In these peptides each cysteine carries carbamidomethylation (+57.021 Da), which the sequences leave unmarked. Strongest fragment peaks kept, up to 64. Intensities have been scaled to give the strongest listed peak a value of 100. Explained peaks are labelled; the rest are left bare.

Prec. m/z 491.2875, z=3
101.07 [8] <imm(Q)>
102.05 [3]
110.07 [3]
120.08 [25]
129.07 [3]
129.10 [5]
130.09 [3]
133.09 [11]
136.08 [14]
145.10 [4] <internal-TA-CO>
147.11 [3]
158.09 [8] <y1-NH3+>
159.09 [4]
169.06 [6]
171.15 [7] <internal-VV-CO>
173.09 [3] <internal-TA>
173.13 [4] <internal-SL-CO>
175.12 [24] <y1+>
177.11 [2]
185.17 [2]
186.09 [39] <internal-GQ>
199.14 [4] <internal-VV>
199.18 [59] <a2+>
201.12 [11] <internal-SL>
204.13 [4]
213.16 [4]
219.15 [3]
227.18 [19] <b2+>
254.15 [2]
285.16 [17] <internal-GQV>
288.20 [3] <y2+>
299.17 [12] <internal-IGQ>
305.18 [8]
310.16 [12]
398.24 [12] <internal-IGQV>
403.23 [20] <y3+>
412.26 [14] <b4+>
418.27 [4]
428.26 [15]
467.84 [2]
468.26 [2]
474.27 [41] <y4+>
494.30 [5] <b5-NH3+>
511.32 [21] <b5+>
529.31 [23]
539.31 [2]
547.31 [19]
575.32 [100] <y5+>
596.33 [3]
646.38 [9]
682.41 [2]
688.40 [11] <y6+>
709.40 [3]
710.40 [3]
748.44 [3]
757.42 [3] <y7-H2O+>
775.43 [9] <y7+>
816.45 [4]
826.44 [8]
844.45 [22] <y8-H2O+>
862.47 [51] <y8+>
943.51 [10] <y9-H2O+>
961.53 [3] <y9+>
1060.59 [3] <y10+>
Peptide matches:
1. LIGQVVSSLTAS[Formyl]LR - strong, 90%
Error: +0.1 ppm | Explained intensity: 71% | Backbone bonds with an ion: 11 of 13 | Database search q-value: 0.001 | Protein: Tubulin alpha chain (TB927.1.2340, Q4GYY5) | Position in protein: 230-243 | Organism: Trypanosoma brucei | Order not fixed by the main ion series: G3-Q4

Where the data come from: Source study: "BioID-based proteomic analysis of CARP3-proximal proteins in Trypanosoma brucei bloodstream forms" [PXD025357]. Sample organism: Trypanosoma brucei. Experimental condition: material: cells; time: bloodstream form. Enzyme: trypsin. Data were collected on Q Exactive. Fragment peaks have been charge-reduced to 1+ wherever their charge could be determined.